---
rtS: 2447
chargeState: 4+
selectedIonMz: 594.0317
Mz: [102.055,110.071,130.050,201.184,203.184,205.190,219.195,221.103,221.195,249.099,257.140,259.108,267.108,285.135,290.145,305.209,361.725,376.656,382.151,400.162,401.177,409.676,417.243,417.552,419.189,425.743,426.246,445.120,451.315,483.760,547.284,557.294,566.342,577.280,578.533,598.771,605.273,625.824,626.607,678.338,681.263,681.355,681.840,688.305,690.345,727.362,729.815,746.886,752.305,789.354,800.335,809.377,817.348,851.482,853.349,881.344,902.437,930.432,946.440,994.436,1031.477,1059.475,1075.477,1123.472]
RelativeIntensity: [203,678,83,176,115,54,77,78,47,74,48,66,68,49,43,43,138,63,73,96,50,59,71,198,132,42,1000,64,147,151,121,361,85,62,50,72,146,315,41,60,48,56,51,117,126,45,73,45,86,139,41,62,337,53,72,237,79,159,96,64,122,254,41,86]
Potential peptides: {"[+42.0106]-SFGRDM[+15.9949]ELEHFDERDK[+304.2054]": "99%"}
Matched intensity: 74%
Backbone bonds with an ion: 12 of 15
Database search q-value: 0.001
Neutral mass: 2372.098 Da
Residues whose order the peaks leave open: F2-D5
Fragment ions:
451.315	y1 +K[+304.2054]
566.342	y2 +D
361.725	y3++ +R
851.482	y4 +E
426.246	y4++
483.760	y5++ +D
557.294	y6++ +F
625.824	y7++ +H
417.552	y7+++
690.345	y8++ +E
746.886	y9++ +L
130.050	b1 +[+42.0106]-S
605.273	b5
752.305	b6 +M[+15.9949]
376.656	b6++
881.344	b7 +E
994.436	b8 +L
1123.472	b9 +E
417.243	y4-H2O++
681.840	y8-NH3++
259.108	b2-H2O
688.305	b6-CH4SO
817.348	b7-CH4SO
930.432	b8-CH4SO
1059.475	b9-CH4SO
102.055	a1
577.280	a5
853.349	a7
249.099	int. EH-H2O
257.140	int. HF-CO
267.108	int. EH
285.135	int. HF
400.162	int. HFD
401.177	int. DER
110.071	imm. H
305.209	whole tag

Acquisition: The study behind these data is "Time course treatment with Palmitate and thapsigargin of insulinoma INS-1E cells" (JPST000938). The sample under study is from Rattus rattus. The sample: material: INS-1E insulinoma cells; strain: INS-1E. Digested with trypsin. How were the spectra acquired? On LTQ Orbitrap Velos, using HCD.